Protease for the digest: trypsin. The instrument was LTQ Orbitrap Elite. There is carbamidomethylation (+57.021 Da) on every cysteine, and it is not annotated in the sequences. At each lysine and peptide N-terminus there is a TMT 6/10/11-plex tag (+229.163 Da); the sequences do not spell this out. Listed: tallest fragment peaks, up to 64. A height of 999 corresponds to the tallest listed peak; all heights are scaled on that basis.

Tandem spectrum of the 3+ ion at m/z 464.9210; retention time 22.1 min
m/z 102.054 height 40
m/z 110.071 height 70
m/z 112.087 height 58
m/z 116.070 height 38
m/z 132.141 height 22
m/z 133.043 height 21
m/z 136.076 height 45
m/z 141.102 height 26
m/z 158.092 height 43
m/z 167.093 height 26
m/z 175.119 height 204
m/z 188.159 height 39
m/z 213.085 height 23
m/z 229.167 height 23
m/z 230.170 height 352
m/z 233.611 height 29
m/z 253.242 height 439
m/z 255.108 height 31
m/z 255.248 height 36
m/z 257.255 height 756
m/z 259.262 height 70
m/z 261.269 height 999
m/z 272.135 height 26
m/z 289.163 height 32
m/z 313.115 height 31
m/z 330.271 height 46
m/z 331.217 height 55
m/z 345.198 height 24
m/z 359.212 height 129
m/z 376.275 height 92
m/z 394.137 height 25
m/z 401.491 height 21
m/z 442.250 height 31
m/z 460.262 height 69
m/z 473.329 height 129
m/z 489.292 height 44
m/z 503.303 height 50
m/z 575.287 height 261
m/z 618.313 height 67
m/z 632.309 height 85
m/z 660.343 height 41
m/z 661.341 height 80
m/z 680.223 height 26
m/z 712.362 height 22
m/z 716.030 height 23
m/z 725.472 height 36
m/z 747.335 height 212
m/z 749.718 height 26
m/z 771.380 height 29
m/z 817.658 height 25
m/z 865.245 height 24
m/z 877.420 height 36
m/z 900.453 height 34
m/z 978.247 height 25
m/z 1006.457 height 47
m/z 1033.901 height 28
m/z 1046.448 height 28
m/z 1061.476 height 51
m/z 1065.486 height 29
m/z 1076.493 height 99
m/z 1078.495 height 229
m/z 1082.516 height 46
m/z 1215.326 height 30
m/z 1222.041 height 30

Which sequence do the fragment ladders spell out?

At charge 3+, a precursor m/z of 464.9210 gives a neutral mass of 1391.741 Da.

From a start of one proton (1.007), the b ions read from the N-terminal end:
b1 359.212: +358.205 = E with the terminal +229.16
b2 460.262: +101.050 = T
b3 575.287: +115.025 = D
b4 632.309: +57.022 = G
b5 747.335: +115.026 = D
MH+ - H2O - last b ion: 627.40 = an unread stretch

These steps get as far as ETDGD[627.40 Da], leaving the gaps open.

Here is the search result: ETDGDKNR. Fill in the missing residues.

- K[+229.1629]NR: calculated 627.402, observed 627.40
Calculated mass 1391.741 Da; observed 1391.741 Da.

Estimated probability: 0.99
Fragment assignments: 175.12 y1, 289.16 y2, 359.21 b1, 460.26 b2, 575.29 b3, 632.31 b4, 747.34 b5, 158.09 y1-NH3, 272.14 y2-NH3, 442.25 b2-H2O, 331.22 a1, 102.05 Imm-E, 112.09 Imm-R-NH3, 230.17 whole tag